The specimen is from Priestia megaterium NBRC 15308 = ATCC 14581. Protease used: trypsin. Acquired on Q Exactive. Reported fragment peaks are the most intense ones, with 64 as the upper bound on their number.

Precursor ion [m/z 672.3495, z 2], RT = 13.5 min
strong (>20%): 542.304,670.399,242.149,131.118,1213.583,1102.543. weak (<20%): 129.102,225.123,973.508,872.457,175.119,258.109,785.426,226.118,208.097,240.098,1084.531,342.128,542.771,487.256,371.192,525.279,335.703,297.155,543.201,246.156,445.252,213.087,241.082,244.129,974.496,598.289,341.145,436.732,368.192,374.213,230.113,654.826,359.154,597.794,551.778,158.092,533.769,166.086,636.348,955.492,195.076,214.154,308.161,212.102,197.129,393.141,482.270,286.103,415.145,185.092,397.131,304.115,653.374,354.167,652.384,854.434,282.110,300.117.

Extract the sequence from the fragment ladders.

Precursor m/z 672.3495 at 2+ works out to 1342.684 Da neutral mass.

y-ion series, C-terminus onward, starting at 19.018 (water plus a proton):
y1 175.119: +156.101 = R
y2 246.156: +71.037 = A
y3 374.213: +128.057 = Q
y4 445.252: +71.039 = A
y5 542.304: +97.052 = P
y6 670.399: +128.095 = K
y7 785.426: +115.027 = D
y8 872.457: +87.031 = S
y9 973.508: +101.051 = T
y10 1102.543: +129.035 = E
Remaining mass between the last y ion and MH+: 241.15 = perhaps L/I + Q (order unknown)

Reading from the N-terminal end, the b series starts at a proton (1.007):
b2 242.149: +241.142 = perhaps L/I + Q (order unknown)
b3 371.192: +129.043 = E

That gives [241.142 Da]ETSDKPAQAR; these steps do not settle the rest.

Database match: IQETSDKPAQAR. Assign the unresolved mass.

241.142: IQ, 241.143 by calculation
Peptide mass: 1342.684 Da (calculated).

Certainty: near certain, 99%
Ions assigned:
ion	m/z
y1-NH3	158.092
y1	175.119
a2	214.154
b2-NH3	225.123
internal-QE-CO	230.113
internal-QE-H2O	240.098
b2	242.149
internal-DK	244.129
y2	246.156
internal-QE	258.109
internal-TSD-H2O	286.103
internal-PAQ	297.155
internal-TSD	304.115
y6 2+	335.703
internal-QET-H2O	341.145
b3-NH3	354.167
internal-QET	359.154
internal-PAQA	368.192
b3	371.192
y3	374.213
y8 2+	436.732
y4	445.252
y9 2+	487.256
y5-NH3	525.279
y5	542.304
y10-H2O 2+	542.771
y10 2+	551.778
y6-NH3	653.374
y6	670.399
y7	785.426
y8	872.457
y9-H2O	955.492
y9	973.508
y10-H2O	1084.531
y10	1102.543
y11-NH3	1213.583